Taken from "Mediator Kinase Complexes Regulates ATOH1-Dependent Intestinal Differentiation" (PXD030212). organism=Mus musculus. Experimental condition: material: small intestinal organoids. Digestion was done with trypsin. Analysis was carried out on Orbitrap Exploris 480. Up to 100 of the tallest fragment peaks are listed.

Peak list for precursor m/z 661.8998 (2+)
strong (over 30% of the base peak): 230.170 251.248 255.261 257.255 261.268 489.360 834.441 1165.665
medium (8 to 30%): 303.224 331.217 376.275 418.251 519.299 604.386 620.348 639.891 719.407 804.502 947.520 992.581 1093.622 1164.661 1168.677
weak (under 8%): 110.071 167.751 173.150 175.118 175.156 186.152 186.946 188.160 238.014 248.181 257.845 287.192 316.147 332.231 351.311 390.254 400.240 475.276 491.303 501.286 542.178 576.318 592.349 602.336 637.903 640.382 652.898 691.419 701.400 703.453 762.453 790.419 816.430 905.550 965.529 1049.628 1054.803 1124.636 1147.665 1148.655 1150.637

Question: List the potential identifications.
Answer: [TMT6plex]-TSTTVDLK[TMT6plex]
Match probability: 0.99
Close rivals: none found

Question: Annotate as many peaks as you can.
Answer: cleaved tag 230.170, a1 303.224, b1 331.217, y1 376.275, a2 390.254, b2-H2O 400.240, b2 418.251, y2 489.360, a3 491.303, b3-H2O 501.286, b3 519.299, a4 592.349, b4-H2O 602.336, y3 604.386, b4 620.348, prec-H2O++ 652.898, a5 691.419, b5-H2O 701.400, y4 703.453, b5 719.407, y5 804.502, b6-H2O 816.430, b6 834.441, y6 905.550, b7 947.520, y7 992.581

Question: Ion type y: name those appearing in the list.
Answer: y1, y2, y3, y4, y5, y6 and y7.

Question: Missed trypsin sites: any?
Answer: The peptide contains none.

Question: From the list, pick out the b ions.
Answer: b1, b2, b3, b4, b5, b6 and b7.

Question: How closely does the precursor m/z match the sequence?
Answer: Referenced to the computed m/z of 661.9002, the error is -0.6 ppm.